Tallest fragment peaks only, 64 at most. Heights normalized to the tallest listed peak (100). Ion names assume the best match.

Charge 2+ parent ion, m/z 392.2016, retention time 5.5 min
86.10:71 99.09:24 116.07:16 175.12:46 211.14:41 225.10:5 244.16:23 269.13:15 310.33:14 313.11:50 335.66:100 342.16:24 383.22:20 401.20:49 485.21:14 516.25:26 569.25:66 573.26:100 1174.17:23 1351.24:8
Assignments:
  86.10 immonium L/I
  175.12 y1
  211.14 b2
  335.66 y6^2+
  516.25 y4
  573.26 y5
Sequence: IPGDPER 99%
PTMs: none; Monoisotopic mass: 782.3923 Da; Precursor error: -4.6 ppm; Intensity explained: 52%; Bonds covered: 4 of 6; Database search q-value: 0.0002; Precursor neutral mass: 782.389 Da

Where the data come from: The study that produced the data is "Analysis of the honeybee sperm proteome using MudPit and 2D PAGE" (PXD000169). The sample under study is from Apis mellifera. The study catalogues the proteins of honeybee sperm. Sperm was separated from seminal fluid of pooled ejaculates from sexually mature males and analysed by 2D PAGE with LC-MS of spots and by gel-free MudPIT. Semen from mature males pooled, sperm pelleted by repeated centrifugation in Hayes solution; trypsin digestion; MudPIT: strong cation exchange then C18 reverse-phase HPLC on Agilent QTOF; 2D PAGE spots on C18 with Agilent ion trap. The sample: material: sperm; time: adult male, 2-3 weeks after emergence; method: MudPIT, strong cation exchange then C18, Agilent QTOF. The proteins had been digested by trypsin.